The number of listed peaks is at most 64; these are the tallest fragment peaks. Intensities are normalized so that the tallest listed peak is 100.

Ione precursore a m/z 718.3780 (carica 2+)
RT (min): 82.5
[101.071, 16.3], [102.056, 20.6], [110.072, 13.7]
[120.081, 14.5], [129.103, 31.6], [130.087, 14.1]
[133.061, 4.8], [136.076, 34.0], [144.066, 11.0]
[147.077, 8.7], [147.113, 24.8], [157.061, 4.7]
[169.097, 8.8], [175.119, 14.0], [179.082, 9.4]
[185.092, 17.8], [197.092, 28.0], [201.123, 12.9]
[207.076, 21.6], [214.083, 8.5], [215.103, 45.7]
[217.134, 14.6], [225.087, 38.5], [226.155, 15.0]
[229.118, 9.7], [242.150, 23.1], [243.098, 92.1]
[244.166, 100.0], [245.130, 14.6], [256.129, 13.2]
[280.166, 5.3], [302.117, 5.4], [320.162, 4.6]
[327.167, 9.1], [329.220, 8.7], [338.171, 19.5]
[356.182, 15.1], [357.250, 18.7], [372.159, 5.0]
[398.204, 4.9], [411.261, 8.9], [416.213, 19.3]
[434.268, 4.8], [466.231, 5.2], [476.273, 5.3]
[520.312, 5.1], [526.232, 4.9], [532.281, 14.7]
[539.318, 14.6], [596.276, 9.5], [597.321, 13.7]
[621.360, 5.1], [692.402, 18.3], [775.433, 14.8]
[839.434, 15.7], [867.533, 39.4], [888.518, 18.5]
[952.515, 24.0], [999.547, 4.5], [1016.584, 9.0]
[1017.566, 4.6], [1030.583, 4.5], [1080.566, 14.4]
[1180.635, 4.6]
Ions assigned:
101.071 → imm. Q
102.056 → imm. E
129.103 → y1-H2O
130.087 → y1-NH3
136.076 → imm. Y
144.066 → a1
147.113 → y1
215.103 → a2
225.087 → b2-H2O
226.155 → y2-H2O
242.150 → internal LQ
243.098 → b2
244.166 → y2
338.171 → b3-H2O
356.182 → b3
357.250 → y3
466.231 → b4-H2O
520.312 → y4
532.281 → y9-NH3^2
597.321 → b5
621.360 → y5
692.402 → y6
775.433 → y7-CH4SO
839.434 → y7
888.518 → y8-CH4SO
952.515 → y8
1016.584 → y9-CH4SO
1080.566 → y9
Ranked matches:
1. [+42.0106]-EALQLM[+15.9949]ATYLPK [70%]

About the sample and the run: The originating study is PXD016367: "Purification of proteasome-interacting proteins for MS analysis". The sample is from Homo sapiens. Sample conditions: strain: HCT116; material: cells; genotype: PSMD6-EGFP-3xFLAG knock-in (homozygous); treatment: formaldehyde cross-linking 0.2%; extract: anti-FLAG pull-down, FLAG peptide elution. Protease used: trypsin. The instrument in this experiment was Q Exactive; ions were fragmented by HCD.